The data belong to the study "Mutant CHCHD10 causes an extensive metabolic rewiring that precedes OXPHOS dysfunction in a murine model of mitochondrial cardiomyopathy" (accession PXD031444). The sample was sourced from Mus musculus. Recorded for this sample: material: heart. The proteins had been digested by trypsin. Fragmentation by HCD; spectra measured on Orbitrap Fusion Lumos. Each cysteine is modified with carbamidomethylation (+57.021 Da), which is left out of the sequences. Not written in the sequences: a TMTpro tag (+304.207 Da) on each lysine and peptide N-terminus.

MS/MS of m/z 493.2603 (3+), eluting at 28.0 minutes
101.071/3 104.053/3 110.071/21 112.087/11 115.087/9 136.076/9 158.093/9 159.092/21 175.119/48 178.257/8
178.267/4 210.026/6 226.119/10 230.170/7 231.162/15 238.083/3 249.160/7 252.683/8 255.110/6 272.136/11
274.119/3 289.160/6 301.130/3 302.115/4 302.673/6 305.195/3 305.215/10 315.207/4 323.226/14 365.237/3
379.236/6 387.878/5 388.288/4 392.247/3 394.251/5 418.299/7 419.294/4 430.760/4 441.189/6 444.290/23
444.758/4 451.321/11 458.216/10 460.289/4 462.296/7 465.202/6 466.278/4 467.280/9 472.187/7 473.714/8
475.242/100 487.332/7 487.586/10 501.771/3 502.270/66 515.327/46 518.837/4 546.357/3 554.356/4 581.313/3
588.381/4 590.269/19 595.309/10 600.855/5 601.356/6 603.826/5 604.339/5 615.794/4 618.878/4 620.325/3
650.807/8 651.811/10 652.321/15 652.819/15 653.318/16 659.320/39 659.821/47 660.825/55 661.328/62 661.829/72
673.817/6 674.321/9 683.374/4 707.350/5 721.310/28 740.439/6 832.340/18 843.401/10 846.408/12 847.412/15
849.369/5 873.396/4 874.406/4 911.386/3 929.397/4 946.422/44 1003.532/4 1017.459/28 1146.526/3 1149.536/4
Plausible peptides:
  RAPQMDWNR | high, 99%
Calculated monoisotopic mass: 1476.7581 Da; Mass error: +0.7 ppm; Organism: Mus musculus; Measured neutral mass: 1476.759 Da
Interpreted peaks: 175.119 (y_1) | 289.160 (y_2) | 475.242 (y_3) | 590.269 (y_4) | 721.310 (y_5) | 849.369 (y_6) | 946.422 (y_7) | 473.714 (y_7++) | 1017.459 (y_8) | 231.162 (b_1++) | 315.207 (b_3++) | 379.236 (b_4++) | 444.758 (b_5++) | 1003.532 (b_6) | 502.270 (b_6++) | 595.309 (b_7++) | 158.093 (y_1-NH3) | 272.136 (y_2-NH3) | 458.216 (y_3-NH3) | 832.340 (y_6-NH3) | 929.397 (y_7-NH3) | 465.202 (y_7-NH3++) | 515.327 (b_2-NH3) | 740.439 (b_4-NH3) | 487.586 (precursor-NH3+++) | 226.119 (PQ internal) | 274.119 (DW-CO internal) | 301.130 (WN internal) | 302.115 (DW internal) | 472.187 (PQMD internal) | 101.071 (imm Q) | 104.053 (imm M) | 112.087 (imm R-NH3) | 159.092 (imm W) | 305.215 (intact tag)